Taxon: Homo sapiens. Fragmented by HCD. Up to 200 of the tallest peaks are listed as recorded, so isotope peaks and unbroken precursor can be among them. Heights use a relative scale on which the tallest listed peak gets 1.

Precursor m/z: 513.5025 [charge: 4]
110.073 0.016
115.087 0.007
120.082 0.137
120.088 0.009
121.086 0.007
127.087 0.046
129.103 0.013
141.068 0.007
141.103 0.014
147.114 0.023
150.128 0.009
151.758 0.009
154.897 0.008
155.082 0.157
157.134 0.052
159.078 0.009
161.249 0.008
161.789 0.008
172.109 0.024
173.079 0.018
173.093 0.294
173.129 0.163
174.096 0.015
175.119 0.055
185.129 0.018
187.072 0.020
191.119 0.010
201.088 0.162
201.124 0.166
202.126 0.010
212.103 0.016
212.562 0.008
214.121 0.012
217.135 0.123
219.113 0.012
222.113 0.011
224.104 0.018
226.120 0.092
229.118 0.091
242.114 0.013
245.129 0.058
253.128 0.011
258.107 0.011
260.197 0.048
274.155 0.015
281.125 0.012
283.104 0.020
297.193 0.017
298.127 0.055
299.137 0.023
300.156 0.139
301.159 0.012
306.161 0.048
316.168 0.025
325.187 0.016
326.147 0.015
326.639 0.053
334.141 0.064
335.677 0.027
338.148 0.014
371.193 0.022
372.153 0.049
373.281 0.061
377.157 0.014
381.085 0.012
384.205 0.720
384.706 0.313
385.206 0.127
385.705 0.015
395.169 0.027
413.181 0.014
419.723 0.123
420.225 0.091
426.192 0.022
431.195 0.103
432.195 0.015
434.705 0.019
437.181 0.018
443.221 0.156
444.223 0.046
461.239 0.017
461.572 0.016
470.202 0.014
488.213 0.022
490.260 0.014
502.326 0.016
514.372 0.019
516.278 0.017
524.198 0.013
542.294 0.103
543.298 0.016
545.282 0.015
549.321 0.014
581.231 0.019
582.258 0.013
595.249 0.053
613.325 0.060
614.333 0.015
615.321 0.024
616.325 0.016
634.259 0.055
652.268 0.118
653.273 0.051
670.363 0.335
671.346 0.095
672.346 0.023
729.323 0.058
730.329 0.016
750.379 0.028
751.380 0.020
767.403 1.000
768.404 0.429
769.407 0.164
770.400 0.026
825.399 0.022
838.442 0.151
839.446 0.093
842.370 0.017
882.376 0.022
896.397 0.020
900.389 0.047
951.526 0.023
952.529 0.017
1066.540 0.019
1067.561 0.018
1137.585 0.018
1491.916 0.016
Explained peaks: 110.07 = Imm-H, 120.08 = Imm-F, 121.09 = Imm-F isotope, 127.09 = int(GP-CO), 155.08 = int(GP), 157.13 = int(LA-CO), 159.08 = int(EG-CO), 173.09 = a2, 174.10 = a2 isotope, 175.12 = y1, 185.13 = int(LA), 187.07 = int(EG), 191.12 = int(FA-CO), 201.09 = b2, 201.12 = int(DL-CO), 202.13 = int(DL-CO) isotope, 212.10 = int(GGP), 217.14 = int(PF-CO), 219.11 = int(FA), 222.11 = y3++, 224.10 = int(PGS-H2O), 226.12 = int(APG), 229.12 = int(DL), 242.11 = int(PGS), 245.13 = int(PF), 258.11 = b3, 299.14 = int(GPGS), 300.16 = int(ADL), 301.16 = int(ADL) isotope, 306.16 = y2, 316.17 = int(PFA), 325.19 = int(PGAV), 334.14 = int(FAD), 335.68 = y6++, 371.19 = int(ADLA), 372.15 = b5, 384.21 = y7++, 384.71 = y7++ isotope, 385.21 = y7++ 2nd isotope, 385.71 = y7++ 3rd isotope, 419.72 = y8++, 420.23 = y8++ isotope, 426.19 = y3-NH3, 431.20 = int(PFAD), 432.20 = int(PFAD) isotope, 443.22 = y3, 444.22 = y3 isotope, 461.24 = y13+++, 461.57 = y13+++ isotope, 542.29 = y4, 543.30 = y4 isotope, 595.25 = b8-H2O, 613.33 = y5, 614.33 = y5 isotope, 652.27 = b9-H2O, 653.27 = b9-H2O isotope, 750.38 = y7-NH3, 751.38 = y7-NH3 isotope, 767.40 = y7, 768.40 = y7 isotope, 769.41 = y7 2nd isotope, 838.44 = y8, 839.45 = y8 isotope, 896.40 = b11-H2O, 951.53 = y9, 952.53 = y9 isotope, 1066.54 = y10, 1137.59 = y11
Interpretation: AEGGGPGSGPFADLAPGAVHMR (prob. 0.99)
Mods: none; Molecular formula: C88H135N27O28S; Calculated monoisotopic mass: 2049.9691 Da; Precursor mass error: +5.8 ppm; Source protein: Ribonuclease P protein subunit p25 (RPP25, Q9BUL9); Species: Homo sapiens; Precursor neutral mass: 2049.981 Da; Order not fixed by the main ion series: A1-E2, P6-G9, P10-F11